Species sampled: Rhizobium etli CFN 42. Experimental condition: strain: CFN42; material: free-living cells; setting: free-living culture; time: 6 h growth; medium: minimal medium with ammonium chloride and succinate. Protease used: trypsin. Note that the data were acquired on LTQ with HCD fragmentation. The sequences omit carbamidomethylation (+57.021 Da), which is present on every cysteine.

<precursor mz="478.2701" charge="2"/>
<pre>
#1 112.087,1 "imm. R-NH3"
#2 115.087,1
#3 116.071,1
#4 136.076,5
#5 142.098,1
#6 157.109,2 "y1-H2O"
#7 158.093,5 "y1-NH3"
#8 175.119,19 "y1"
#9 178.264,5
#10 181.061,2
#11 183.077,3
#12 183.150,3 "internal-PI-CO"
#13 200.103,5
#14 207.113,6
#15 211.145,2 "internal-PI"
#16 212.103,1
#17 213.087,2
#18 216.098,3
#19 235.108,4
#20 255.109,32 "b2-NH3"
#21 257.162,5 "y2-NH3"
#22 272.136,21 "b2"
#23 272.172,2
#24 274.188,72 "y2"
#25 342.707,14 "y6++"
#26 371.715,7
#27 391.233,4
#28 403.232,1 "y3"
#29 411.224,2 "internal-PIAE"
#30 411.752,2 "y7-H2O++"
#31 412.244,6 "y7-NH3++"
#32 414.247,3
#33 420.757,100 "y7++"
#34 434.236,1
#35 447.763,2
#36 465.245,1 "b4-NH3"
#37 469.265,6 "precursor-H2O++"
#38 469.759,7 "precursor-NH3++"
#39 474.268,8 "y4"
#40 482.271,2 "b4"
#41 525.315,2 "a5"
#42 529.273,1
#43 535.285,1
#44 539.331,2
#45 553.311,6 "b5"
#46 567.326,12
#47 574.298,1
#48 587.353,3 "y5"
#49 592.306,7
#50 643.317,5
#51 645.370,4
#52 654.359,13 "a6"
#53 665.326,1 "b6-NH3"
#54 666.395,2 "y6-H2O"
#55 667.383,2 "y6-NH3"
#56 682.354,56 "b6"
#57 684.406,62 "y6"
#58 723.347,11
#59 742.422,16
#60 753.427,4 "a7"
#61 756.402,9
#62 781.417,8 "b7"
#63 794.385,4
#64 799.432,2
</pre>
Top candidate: DRPIAEVR (firm, 99%)
Share of listed intensity explained: 78%
Bonds covered: 7 of 7
Further peaks fit a co-eluting peptide: AQLNDAAPR/2 at m/z 478.25, with 200.103 -> b2, 272.172 -> y2, 414.247 -> y4, 529.273 -> y5, 643.317 -> y6, 756.402 -> y7